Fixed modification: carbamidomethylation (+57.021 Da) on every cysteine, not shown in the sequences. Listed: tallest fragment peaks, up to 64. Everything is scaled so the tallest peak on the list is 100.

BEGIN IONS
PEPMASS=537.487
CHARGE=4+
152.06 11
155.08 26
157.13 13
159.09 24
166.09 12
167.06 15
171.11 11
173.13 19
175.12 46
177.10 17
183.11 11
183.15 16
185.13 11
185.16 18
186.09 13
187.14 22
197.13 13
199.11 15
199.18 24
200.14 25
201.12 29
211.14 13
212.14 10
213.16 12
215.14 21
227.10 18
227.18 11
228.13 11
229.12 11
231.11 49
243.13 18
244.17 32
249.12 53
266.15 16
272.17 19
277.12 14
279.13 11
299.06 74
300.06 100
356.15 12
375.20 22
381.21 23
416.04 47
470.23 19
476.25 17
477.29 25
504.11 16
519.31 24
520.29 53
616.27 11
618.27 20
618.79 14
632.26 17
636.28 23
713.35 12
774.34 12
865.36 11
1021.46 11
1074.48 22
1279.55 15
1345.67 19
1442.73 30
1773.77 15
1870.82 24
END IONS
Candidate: EFPGLSDVTIAEVDCTAER, carrying a calcium ion in place of two protons (+37.947 Da) at an undetermined site 0.40
Neutral mass: 2145.919 Da
Assigned peaks: 175.12 -> y1, 249.12 -> a2, 277.12 -> b2, 375.20 -> y3, 476.25 -> y4, 618.27 -> y5-H2O, 636.28 -> y5, 1279.55 -> b12-H2O, 1773.77 -> y16, 1870.82 -> y17

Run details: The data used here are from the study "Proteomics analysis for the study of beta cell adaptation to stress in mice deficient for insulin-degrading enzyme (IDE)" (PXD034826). Sampled organism(s): Mus musculus. Sample conditions: strain: NOD; material: pancreatic islets. Digestion was done with trypsin. The instrument was timsTOF. The software merged each recognised isotope cluster into one peak at charge 1.